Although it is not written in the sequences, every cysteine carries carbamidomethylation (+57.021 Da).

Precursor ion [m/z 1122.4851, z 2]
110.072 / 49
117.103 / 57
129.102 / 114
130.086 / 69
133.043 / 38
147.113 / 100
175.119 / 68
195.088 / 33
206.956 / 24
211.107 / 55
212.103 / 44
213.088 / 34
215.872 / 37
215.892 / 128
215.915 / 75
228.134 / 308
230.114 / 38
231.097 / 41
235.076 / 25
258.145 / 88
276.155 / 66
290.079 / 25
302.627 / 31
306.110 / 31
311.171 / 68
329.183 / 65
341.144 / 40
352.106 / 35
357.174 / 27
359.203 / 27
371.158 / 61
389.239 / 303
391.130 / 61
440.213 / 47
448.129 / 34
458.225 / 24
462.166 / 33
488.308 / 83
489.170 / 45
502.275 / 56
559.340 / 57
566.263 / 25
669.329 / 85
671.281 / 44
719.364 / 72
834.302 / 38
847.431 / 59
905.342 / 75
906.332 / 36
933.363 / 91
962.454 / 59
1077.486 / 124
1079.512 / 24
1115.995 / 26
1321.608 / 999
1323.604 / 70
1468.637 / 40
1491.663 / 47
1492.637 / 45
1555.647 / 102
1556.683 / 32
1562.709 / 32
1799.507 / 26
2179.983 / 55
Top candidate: VQTECASM(+15.99)PFDDQCAVLEK
Confidence: 0.99
PTMs: oxidation on M8 | Error: +0.5 ppm | Protein match: Carbonic anhydrase (LOC100834303, A0A0Q3GCH7) | Residues: 214-232 | Neutral mass: 2242.956 Da
Fragment matches: 147.113 y1, 276.155 y2, 389.239 y3, 488.308 y4, 559.340 y5, 719.364 y6, 847.431 y7, 962.454 y8, 1077.486 y9, 1321.608 y11, 1468.637 y12, 228.134 b2, 329.183 b3, 458.225 b4, 129.102 y1-H2O, 130.086 y1-NH3, 258.145 y2-H2O, 1562.709 y14-CH4SO, 211.107 b2-NH3, 311.171 b3-H2O, 440.213 b4-H2O, 671.281 b6-H2O, 905.342 b8-H2O, 906.332 b8-NH3, 212.103 QT-H2O internal, 213.088 TE-H2O internal, 230.114 QT internal, 231.097 TE internal, 235.076 SM(+15.99) internal, 290.079 EC internal, 306.110 ASM(+15.99) internal, 391.130 TEC internal, 462.166 TECA internal, 133.043 immonium C(cam)

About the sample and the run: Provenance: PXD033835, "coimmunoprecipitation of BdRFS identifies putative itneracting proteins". Sample: Brachypodium distachyon. The sample: material: leaf; health: healthy; extract: co-immunoprecipitation eluate, in-gel trypsin digest. Digestion was done with trypsin. Note that the instrument was Q Exactive HF. Multiply charged fragments may be listed at their singly charged m/z, since the data were charge-deconvoluted.